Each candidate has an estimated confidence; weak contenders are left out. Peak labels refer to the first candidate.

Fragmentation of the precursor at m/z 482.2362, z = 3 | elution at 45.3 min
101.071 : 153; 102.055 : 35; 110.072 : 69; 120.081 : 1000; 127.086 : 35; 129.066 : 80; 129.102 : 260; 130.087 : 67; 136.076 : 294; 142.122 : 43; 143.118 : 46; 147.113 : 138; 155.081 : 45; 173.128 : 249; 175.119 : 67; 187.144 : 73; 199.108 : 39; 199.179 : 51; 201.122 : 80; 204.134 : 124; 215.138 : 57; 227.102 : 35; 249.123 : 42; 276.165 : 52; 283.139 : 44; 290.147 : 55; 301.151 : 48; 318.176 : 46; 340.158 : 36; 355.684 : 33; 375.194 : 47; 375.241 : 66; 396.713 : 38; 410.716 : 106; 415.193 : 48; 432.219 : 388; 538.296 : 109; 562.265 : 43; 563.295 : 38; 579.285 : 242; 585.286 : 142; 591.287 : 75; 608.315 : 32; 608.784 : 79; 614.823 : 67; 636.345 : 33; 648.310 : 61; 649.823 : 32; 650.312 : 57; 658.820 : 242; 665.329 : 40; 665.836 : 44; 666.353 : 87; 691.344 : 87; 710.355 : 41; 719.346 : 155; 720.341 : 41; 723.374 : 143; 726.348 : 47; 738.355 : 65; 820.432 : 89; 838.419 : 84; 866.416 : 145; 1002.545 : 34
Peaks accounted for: 101.07 (a2), 102.06 (Imm-E), 120.08 (Imm-F), 129.07 (b2), 129.10 (y1-H2O), 130.09 (y1-NH3), 147.11 (y1), 204.13 (y2), 290.15 (y6++), 301.15 (y3-NH3), 318.18 (y3), 375.19 (y4), 415.19 (y5-NH3), 432.22 (y5), 562.27 (y6-NH3), 579.29 (y6), 585.29 (y11++), 648.31 (b6), 649.82 (y12-H2O++), 650.31 (y12-NH3++), 658.82 (y12++), 719.35 (b7), 726.35 (y7), 838.42 (a8), 866.42 (b8)
Candidate peptides: {"GAFSREAFFGGNGK": 0.99}
Elemental formula: C65H93N19O19
Calculated monoisotopic mass: 1443.6895 Da
Explained intensity: 58%
Bonds covered: 10 of 13
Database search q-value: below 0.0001
From protein: C3H1-type domain-containing protein (Zc3h7a, Q3UBH9)
Organism: Mus musculus

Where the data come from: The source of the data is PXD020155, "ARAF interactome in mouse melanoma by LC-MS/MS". Sample source (organism): Mus musculus. Sample conditions: strain: NRAS-mutated mouse melanoma cells; material: cultured melanoma cells; medium: HAM F-12 with 10% fetal bovine serum; extract: anti-ARAF immunoprecipitation, on-bead tryptic digest. The proteins had been digested by trypsin. Fragmentation: HCD; instrument: Q Exactive HF-X.